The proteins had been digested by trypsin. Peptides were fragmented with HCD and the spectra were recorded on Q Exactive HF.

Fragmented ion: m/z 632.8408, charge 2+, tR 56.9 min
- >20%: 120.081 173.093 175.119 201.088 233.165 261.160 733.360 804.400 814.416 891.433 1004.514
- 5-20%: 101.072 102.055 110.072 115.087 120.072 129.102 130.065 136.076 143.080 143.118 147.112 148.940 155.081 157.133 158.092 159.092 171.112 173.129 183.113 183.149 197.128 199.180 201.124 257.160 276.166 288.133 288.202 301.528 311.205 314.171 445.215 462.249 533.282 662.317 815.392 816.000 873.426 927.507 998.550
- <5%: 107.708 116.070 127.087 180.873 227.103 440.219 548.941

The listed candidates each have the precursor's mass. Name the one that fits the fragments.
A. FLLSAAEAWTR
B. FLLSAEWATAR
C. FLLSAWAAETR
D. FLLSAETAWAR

The answer is FLLSAAEAWTR, option A.

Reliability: very strong, 99%
Peak annotations: 102.055: E immonium, 115.087: internal AA-CO, 120.081: F immonium, 143.080: internal AA, 158.092: y(1)-NH3, 159.092: W immonium, 173.093: internal AE-CO, 173.129: internal LS-CO, 175.119: y(1), 183.113: internal LS-H2O, 201.088: internal AE, 201.124: internal LS, 233.165: a(2), 261.160: b(2), 276.166: y(2), 288.133: internal WT, 445.215: y(3)-NH3, 462.249: y(3), 533.282: y(4), 662.317: y(5), 733.360: y(6), 804.400: y(7), 873.426: y(8)-H2O, 891.433: y(8), 1004.514: y(9)